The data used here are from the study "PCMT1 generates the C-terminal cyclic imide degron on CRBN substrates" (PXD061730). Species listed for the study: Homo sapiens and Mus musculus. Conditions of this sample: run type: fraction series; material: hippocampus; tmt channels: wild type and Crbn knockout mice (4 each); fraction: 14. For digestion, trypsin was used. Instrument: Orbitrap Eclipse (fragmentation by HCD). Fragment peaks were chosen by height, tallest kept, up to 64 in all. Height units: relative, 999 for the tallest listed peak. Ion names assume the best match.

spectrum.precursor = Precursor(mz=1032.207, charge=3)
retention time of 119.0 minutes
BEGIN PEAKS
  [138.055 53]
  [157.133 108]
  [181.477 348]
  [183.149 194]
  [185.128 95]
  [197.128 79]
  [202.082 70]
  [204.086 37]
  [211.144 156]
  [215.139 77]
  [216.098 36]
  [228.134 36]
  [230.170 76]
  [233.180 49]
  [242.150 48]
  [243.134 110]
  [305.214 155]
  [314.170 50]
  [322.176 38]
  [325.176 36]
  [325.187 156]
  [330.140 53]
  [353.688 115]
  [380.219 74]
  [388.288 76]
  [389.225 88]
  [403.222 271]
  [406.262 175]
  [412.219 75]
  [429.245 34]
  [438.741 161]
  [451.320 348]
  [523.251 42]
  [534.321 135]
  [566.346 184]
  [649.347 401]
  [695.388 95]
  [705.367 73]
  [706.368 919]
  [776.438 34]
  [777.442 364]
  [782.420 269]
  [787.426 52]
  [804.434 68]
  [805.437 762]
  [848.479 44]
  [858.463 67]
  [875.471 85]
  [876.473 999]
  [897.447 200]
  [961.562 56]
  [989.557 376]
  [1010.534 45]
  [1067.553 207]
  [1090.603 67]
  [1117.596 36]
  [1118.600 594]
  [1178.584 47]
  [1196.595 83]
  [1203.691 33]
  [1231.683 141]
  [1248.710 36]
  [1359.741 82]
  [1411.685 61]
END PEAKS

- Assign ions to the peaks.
  y1 +K(tmtpro): 451.320
y2 +D: 566.346
y3 +E: 695.388
y4 +S: 782.420
y5 +D: 897.447
y6 +L: 1010.534
y7 +G: 1067.553
y8 +E: 1196.595
y10 +SQ: 1411.685
b1 +(tmtpro)-T: 406.262
b2 +Q: 534.321
b3 +D: 649.347
b4 +G: 706.368
b5 +V: 805.437
b6 +A: 876.473
b7 +L: 989.557
b8 +E: 1118.600
b9 +I: 1231.683
b10 +Q: 1359.741
y8-H2O: 1178.584
b5-H2O: 787.426
b6-H2O: 858.463
a5: 777.442
a6: 848.479
a7: 961.562
a8: 1090.603
a9: 1203.691
int. AL-CO: 157.133
int. PL-CO: 183.149
int. AL: 185.128
int. NS: 202.082
int. PL: 211.144
int. LE-CO: 215.139
int. SQ: 216.098
int. LN: 228.134
int. IQ: 242.150
int. LE: 243.134
int. ALE: 314.170
int. PLN: 325.187
int. NSQ: 330.140
int. PLNS: 412.219
cleaved tag: 305.214

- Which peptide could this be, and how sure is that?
  (tmtpro)-TQDGVALEIQPLNSQEGLDSEDK(tmtpro)
Confidence in the match: 99%

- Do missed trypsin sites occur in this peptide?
  No missed sites.

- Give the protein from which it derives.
  Plasma membrane calcium-transporting ATPase 4 (Atp2b4, Q6Q477, Mus musculus), residues 316 to 338.

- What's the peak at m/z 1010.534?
  The peak at m/z 1010.534 is the ion y6, which here means the last 6 residues (LDSEDK), charge 1+.

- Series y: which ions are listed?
  y1, y2, y3, y4, y5, y6, y7, y8 and y10.